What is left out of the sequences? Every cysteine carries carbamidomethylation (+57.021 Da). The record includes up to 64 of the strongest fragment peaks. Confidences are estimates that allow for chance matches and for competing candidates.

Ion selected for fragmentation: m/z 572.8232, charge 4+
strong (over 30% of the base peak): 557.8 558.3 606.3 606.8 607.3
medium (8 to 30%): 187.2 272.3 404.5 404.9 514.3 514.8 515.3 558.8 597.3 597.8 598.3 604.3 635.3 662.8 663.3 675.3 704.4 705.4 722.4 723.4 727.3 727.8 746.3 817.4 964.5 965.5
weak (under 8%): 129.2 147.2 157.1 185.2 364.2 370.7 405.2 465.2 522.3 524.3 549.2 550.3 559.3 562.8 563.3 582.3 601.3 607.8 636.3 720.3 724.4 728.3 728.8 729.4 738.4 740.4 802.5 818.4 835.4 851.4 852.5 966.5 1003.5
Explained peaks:
y2 +PR 272.3
y6 740.4
y6^2+ 370.7
y9^2+ +GTE 514.3
y10^2+ +S 557.8
y11^2+ +P 606.3
y11^3+ 404.9
y12^2+ +L 663.3
y13^2+ +E 727.3
b3 +LIH 364.2
b4 +T 465.2
b5 +G 522.3
b6 +I 635.3
b7 +S 722.4
b8 +I 835.4
b9 +E 964.5
y1-18 157.1
y4-17 524.3
y7-18 851.4
y11-18^2+ 597.3
b7-18 704.4
b8-18 817.4
b6 13C 636.3
b8-18 13C 818.4
Matches: {"LIHTGISIELPSGTEAQIRPR": "high, 99%"}
Modifications: none
Calculated mass: 2287.2648 Da
Precursor mass error: -0.5 ppm
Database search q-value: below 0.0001
Protein: Deoxyuridine 5'-triphosphate nucleotidohydrolase (dut, Q113K0)
Organism: Trichodesmium erythraeum

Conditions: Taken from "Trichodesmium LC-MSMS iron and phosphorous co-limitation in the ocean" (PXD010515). The material is from Trichodesmium erythraeum IMS101. The sample: strain: IMS101. Proteolytic enzyme: trypsin. The peptides were measured on Orbitrap Fusion. Low-resolution MS/MS; allow 0.5 m/z on fragment masses.